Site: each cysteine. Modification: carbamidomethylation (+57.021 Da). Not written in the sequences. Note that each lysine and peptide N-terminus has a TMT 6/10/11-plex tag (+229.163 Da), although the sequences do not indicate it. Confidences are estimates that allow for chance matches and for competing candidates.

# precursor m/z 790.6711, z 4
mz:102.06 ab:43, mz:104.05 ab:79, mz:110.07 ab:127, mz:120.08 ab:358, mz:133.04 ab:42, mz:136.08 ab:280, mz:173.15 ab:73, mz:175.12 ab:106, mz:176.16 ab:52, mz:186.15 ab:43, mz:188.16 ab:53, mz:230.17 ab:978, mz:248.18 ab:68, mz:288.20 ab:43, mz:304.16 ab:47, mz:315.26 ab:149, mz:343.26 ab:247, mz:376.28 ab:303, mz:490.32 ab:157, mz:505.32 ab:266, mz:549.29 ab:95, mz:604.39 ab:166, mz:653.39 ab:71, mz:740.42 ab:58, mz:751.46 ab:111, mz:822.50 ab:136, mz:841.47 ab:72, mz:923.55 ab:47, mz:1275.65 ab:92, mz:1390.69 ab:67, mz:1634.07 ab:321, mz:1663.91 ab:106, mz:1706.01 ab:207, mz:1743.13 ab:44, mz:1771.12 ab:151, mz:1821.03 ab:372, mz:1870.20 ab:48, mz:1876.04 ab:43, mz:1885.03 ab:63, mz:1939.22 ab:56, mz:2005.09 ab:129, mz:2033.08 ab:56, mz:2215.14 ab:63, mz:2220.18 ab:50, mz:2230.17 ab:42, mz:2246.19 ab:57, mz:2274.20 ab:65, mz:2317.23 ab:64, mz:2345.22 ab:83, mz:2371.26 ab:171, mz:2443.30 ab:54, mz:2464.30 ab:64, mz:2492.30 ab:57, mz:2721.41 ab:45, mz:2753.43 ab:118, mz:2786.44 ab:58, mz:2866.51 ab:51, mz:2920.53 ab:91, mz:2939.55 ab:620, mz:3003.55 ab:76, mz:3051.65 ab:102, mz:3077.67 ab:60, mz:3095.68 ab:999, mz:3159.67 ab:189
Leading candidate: LFYSTFATDDRKEGM(ox)TAFVEK [0.99]
Modified residues: oxidation on M15
Chemical formula: C135[13C]12H226N29[15N]3O42S
Cleavages seen: 13 of 20
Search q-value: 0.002
Precursor neutral mass: 3158.655 Da
Stretches of unproven order: F6-D9, D10-E13, G14-M15
Assignments:
* 376.28 = y1
* 505.32 = y2
* 604.39 = y3
* 751.46 = y4
* 822.50 = y5
* 923.55 = y6
* 1885.03 = y12
* 343.26 = b1
* 490.32 = b2
* 653.39 = b3
* 740.42 = b4
* 841.47 = b5
* 1275.65 = b9
* 2033.08 = b13
* 1706.01 = y11-64
* 1821.03 = y12-64
* 2443.30 = y18-64
* 2753.43 = y20-64
* 2274.20 = b16-64
* 2345.22 = b17-64
* 2492.30 = b18-64
* 315.26 = a1
* 2005.09 = a13
* 3159.67 = prec
* 102.06 = immonium E
* 104.05 = immonium M
* 120.08 = immonium F
* 136.08 = immonium Y
* 230.17 = tag ion

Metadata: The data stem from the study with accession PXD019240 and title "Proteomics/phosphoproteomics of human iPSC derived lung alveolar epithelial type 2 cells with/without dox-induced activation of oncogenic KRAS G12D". Sample: Homo sapiens. Digestion enzyme: trypsin. Acquisition was done on Q Exactive HF-X. Multiply charged fragments may be listed at their singly charged m/z, since the data were charge-deconvoluted.